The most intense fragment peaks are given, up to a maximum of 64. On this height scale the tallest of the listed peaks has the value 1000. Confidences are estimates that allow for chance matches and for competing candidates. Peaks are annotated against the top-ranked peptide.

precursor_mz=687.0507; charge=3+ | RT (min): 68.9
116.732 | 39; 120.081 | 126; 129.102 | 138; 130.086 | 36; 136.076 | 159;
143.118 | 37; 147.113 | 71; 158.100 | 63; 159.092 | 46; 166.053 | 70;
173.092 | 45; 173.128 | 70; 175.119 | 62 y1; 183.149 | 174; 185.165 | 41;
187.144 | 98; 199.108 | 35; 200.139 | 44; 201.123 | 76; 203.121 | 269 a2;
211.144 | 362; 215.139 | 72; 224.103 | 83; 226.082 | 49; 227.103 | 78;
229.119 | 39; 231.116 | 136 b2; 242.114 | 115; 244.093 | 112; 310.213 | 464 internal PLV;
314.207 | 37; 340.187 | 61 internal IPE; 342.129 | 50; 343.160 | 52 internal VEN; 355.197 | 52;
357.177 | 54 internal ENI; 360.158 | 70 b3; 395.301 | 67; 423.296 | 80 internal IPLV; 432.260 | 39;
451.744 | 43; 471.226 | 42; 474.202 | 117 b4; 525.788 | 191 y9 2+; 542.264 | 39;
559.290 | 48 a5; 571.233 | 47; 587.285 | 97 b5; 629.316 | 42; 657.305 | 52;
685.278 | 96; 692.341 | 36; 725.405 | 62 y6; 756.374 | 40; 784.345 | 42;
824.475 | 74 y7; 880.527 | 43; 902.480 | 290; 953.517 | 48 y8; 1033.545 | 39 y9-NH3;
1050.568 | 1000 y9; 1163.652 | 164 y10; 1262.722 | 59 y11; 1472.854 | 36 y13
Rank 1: MVENIPLVIPEVNSHVLR 99%
Chemical formula: C92H155N25O26S
Theoretical neutral mass: 2058.1296 Da
Explained intensity: 49%
Bonds covered: 11 of 17
Neutral mass: 2058.130 Da

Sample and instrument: The protease here was trypsin. Measured on Orbitrap Exploris 480 (HCD).